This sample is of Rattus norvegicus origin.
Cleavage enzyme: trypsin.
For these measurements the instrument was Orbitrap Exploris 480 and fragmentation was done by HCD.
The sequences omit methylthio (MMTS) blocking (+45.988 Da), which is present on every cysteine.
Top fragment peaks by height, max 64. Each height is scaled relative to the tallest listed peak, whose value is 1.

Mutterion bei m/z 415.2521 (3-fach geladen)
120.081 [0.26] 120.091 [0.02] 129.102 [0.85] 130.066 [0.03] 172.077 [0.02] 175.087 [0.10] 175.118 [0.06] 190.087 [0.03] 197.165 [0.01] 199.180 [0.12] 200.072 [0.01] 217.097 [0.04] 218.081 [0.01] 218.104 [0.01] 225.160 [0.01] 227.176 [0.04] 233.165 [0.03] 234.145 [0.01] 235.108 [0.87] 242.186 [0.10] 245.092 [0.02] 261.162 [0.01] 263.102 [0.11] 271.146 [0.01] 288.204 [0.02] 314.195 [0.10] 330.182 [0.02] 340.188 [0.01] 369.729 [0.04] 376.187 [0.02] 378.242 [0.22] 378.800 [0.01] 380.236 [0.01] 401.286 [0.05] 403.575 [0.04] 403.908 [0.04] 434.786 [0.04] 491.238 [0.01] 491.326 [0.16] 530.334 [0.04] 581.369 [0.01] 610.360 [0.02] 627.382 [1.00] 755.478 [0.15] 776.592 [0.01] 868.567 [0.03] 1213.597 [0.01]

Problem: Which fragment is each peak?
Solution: 627.38: y5; 235.11: a2; 120.08: F immonium; 378.24: y6^2; 491.33: y8^2; 755.48: y6; 199.18: internal LL-CO; 263.10: b2; 242.19: internal LK; 314.20: y5^2; 175.12: y1; 401.29: y3; 530.33: y4; 369.73: y6-NH3^2; 434.79: y7^2; 227.18: internal LL; 868.57: y7; 245.09: b2-H2O; 610.36: y5-NH3; 288.20: y2; 376.19: b3; 340.19: internal PEL

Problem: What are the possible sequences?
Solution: DFLLKPELLR (99%)